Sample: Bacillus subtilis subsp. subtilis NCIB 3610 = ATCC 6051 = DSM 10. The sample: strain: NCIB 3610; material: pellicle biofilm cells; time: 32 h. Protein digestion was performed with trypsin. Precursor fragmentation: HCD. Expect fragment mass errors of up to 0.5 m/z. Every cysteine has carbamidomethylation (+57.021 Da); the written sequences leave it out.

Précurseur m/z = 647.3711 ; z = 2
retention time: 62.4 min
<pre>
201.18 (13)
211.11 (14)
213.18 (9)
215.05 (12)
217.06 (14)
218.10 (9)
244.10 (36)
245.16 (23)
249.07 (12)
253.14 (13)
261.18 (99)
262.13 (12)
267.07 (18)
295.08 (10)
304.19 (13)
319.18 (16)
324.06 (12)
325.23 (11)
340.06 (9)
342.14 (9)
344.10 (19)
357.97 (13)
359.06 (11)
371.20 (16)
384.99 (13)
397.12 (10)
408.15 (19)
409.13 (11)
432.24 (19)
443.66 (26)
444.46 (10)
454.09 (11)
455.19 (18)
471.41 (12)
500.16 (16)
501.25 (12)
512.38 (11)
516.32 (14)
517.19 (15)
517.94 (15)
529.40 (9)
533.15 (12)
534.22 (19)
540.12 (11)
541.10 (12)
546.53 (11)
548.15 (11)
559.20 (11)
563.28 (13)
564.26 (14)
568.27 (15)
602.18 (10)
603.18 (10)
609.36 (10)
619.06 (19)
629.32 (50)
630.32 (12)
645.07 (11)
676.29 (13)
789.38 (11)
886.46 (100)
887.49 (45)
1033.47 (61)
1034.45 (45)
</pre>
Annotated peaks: 218.10 [y2], 319.18 [y3], 432.24 [y4], 563.28 [y5], 676.29 [y6], 789.38 [y7], 886.46 [y8], 1033.47 [y9], 261.18 [b2], 408.15 [b3], 887.49 [y8 isotope], 1034.45 [y9 isotope]
ID: LM(ox)FPILMLTAK (99%)
Modifications: oxidation on M2; Monoisotopic mass: 1292.7236 Da; Precursor mass error: +3.1 ppm; Explained intensity: 38%; Protein match: Alkaline phosphatase synthesis transcriptional regulatory protein PhoP (phoP, P13792); Residues: 73-83; Species: Bacillus subtilis; Precursor neutral mass: 1292.728 Da; Stretches of unproven order: L1-M2, A10-K11